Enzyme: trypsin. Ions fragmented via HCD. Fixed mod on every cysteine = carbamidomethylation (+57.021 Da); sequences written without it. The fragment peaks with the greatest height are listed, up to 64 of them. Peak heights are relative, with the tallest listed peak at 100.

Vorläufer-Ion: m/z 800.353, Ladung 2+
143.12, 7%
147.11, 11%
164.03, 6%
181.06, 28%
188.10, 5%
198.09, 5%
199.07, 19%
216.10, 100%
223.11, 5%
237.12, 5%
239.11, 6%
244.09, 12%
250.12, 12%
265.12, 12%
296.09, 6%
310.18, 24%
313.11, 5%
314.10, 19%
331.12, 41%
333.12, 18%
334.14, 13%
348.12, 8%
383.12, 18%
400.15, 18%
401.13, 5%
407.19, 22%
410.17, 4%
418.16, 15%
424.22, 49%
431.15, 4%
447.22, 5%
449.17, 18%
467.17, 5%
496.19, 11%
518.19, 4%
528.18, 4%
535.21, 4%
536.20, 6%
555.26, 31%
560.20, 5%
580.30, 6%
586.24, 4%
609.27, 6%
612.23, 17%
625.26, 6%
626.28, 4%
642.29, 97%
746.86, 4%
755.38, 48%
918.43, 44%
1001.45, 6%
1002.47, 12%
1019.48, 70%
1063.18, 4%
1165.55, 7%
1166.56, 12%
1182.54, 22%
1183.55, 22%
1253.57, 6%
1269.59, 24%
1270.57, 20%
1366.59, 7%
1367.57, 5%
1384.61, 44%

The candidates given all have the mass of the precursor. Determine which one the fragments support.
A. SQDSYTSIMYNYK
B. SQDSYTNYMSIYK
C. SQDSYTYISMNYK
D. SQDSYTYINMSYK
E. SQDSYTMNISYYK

The peptide is SQDSYTYISMNYK (C). Matched b and y ion counts: 11 for A, 10 for B, 14 for C, 12 for D and 10 for E.

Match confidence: near certain
Peak assignments: 147.11 is y1 | 310.18 is y2 | 424.22 is y3 | 555.26 is y4 | 642.29 is y5 | 755.38 is y6 | 918.43 is y7 | 1019.48 is y8 | 1182.54 is y9 | 1269.59 is y10 | 1384.61 is y11 | 216.10 is b2 | 331.12 is b3 | 418.16 is b4 | 407.19 is y3-NH3 | 625.26 is y5-NH3 | 1002.47 is y8-NH3 | 1366.59 is y11-H2O | 1367.57 is y11-NH3 | 198.09 is b2-H2O | 199.07 is b2-NH3 | 313.11 is b3-H2O | 314.10 is b3-NH3 | 400.15 is b4-H2O | 401.13 is b4-NH3 | 188.10 is a2 | 237.12 is int YT-CO | 244.09 is int QD | 265.12 is int YT | 333.12 is int SMN | 467.17 is int DSYT | 496.19 is int SMNY | 1183.55 is y9 isotope